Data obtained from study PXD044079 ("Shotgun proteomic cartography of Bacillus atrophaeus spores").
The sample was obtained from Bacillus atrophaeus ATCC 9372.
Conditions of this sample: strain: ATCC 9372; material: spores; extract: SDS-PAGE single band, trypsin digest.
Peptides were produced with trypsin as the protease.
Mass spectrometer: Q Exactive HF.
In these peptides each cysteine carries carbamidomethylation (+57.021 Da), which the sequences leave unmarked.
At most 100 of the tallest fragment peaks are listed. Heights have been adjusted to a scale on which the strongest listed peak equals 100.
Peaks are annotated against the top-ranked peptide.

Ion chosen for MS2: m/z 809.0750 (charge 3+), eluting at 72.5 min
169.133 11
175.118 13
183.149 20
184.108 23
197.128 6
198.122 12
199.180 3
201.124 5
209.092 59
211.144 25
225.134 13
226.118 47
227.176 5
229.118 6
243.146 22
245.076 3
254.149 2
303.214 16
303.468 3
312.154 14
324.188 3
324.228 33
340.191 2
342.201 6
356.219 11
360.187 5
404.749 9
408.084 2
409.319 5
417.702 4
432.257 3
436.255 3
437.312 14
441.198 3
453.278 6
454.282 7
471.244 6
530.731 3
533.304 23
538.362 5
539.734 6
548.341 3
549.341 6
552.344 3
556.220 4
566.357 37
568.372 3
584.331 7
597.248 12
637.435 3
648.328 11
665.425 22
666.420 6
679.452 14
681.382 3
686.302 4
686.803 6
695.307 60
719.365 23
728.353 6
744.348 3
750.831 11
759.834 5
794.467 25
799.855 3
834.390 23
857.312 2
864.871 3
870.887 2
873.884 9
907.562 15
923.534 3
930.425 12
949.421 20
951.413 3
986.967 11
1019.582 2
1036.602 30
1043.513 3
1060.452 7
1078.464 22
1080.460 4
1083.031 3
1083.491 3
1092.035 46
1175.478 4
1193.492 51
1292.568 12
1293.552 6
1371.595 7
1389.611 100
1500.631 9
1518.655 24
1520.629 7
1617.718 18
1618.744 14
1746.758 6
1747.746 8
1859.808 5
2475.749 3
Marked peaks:
* 175.12 = y1
* 303.21 = y2
* 432.26 = y3
* 533.30 = y4
* 648.33 = y5
* 719.37 = y6
* 360.19 = y6++
* 834.39 = y7
* 417.70 = y7++
* 949.42 = y8
* 1078.46 = y9
* 539.73 = y9++
* 1193.49 = y10
* 597.25 = y10++
* 1292.57 = y11
* 1389.61 = y12
* 695.31 = y12++
* 1518.66 = y13
* 759.83 = y13++
* 1617.72 = y14
* 1746.76 = y15
* 873.88 = y15++
* 930.43 = y16++
* 986.97 = y17++
* 1043.51 = y18++
* 1092.04 = y19++
* 243.15 = b2
* 453.28 = b4
* 566.36 = b5
* 679.45 = b6
* 404.75 = b7++
* 907.56 = b8
* 454.28 = b8++
* 1036.60 = b9
* 1060.45 = y9-H2O
* 530.73 = y9-H2O++
* 1175.48 = y10-H2O
* 1371.60 = y12-H2O
* 686.30 = y12-H2O++
* 686.80 = y12-NH3++
* 1500.63 = y13-H2O
* 750.83 = y13-H2O++
* 864.87 = y15-H2O++
* 1083.03 = y19-H2O++
* 225.13 = b2-H2O
* 226.12 = b2-NH3
* 436.26 = b4-NH3
* 549.34 = b5-NH3
* 1019.58 = b9-NH3
* 169.13 = int PV-CO
* 183.15 = int PI-CO
* 197.13 = int PV
* 199.18 = int IL-CO
* 201.12 = int EV-CO
* 211.14 = int PI
* 227.18 = int IL
* 229.12 = int EV
* 245.08 = int DE
* 312.15 = int PVD
* 324.19 = int LEV-H2O
* 324.23 = int PIL
* 342.20 = int LEV
* 356.22 = int LLE
* 437.31 = int PILL
* 441.20 = int EPVD
* 471.24 = int LEVE
* 556.22 = int PVDED
* 665.43 = int PILLEV
First choice: NKPILLEVEPVDEDDADTEKR
Estimated confidence: 99%
Precursor error: +0.5 ppm
Bond coverage: 19 of 20
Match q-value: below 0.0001